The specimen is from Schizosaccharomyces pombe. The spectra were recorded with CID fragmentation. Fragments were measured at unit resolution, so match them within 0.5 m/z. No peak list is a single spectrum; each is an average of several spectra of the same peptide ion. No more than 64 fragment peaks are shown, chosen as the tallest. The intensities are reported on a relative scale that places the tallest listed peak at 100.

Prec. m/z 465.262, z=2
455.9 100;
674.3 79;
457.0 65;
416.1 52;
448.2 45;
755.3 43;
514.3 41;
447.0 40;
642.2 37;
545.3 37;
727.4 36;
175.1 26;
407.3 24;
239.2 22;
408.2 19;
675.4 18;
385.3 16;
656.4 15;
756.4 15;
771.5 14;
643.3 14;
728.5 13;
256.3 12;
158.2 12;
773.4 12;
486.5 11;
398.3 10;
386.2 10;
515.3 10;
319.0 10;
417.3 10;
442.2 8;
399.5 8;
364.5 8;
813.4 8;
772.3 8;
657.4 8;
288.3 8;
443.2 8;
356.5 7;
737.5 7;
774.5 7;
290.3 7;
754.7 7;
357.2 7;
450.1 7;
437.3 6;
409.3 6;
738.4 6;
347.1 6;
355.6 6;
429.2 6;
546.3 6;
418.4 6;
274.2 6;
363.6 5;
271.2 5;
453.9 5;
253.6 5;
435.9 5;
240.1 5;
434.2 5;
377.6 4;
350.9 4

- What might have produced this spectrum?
  VREEQLR, 99%

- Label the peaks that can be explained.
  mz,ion
175.1,y1 +R
288.3,y2 +L
416.1,y3 +Q
545.3,y4 +E
674.3,y5 +E
256.3,b2 +VR
385.3,b3 +E
514.3,b4 +E
642.2,b5 +Q
755.3,b6 +L
271.2,y2-NH3
398.3,y3-H2O
656.4,y5-H2O
813.4,y6-NH3
239.2,b2-NH3
737.5,b6-H2O
357.2,a3
455.9,precursor-H2O 2+
417.3,y3 13C
515.3,b4 13C
546.3,y4 13C
643.3,b5 13C
675.4,y5 13C
756.4,b6 13C

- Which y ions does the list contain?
  y1, y2, y3, y4 and y5.

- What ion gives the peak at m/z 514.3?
  That peak, m/z 514.3, is b4: the first 4 residues (VREE), charge 1+.